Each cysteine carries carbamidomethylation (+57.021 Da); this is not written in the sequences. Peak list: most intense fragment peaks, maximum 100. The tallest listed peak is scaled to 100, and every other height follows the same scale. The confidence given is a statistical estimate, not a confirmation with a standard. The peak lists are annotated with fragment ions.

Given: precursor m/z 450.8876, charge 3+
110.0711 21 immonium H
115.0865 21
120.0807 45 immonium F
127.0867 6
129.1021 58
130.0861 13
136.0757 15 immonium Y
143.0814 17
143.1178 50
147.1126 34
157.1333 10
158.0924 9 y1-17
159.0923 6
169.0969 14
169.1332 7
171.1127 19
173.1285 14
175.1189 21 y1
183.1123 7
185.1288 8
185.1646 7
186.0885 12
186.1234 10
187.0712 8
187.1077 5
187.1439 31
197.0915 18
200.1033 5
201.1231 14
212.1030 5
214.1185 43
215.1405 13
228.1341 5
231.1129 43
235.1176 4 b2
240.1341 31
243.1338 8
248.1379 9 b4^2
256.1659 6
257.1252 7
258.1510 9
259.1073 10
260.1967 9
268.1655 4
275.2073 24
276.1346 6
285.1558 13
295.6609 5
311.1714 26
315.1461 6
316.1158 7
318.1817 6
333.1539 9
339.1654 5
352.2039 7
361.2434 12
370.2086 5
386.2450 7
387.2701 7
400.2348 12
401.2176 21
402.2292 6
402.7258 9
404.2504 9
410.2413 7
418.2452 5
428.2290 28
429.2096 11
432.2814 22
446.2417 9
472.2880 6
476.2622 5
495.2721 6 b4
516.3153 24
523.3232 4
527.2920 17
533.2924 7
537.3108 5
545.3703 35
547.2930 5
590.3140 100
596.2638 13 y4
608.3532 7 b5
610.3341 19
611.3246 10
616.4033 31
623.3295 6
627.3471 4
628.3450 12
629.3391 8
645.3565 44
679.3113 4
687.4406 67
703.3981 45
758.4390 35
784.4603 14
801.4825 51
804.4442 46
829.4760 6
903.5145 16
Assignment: HPFILM[Oxidation]YEER
Assignment confidence: 90%
Chemical formula: C62H91N15O17S | Error: -2.1 ppm | Share of listed intensity explained: 9% | Bond coverage: 5 of 9 | Order not fixed by the main ion series: H1-P2, F3-I4, Y7-E9
Probable co-eluting peptide: QFGIVTIGEEKK [z=3] - 147.1126 is y1; 275.2073 is y2; 276.1346 is b2; 333.1539 is b3; 404.2504 is y3; 533.2924 is y4; 590.3140 is y5; 703.3981 is y6; 804.4442 is y7; 903.5145 is y8

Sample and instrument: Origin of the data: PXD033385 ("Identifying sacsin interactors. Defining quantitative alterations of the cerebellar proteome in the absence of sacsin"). Species listed for the study: Homo sapiens and Mus musculus. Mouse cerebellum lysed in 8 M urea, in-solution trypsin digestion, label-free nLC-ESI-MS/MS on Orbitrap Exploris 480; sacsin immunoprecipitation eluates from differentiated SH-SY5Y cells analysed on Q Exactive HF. Recorded for this sample: strain: C57BL/6; material: cerebellum; genotype: Sacs knockout; extract: whole tissue lysate (8 M urea); method: Orbitrap Exploris 480. Peptides were produced with trypsin as the protease. MS2 fragmentation method: HCD.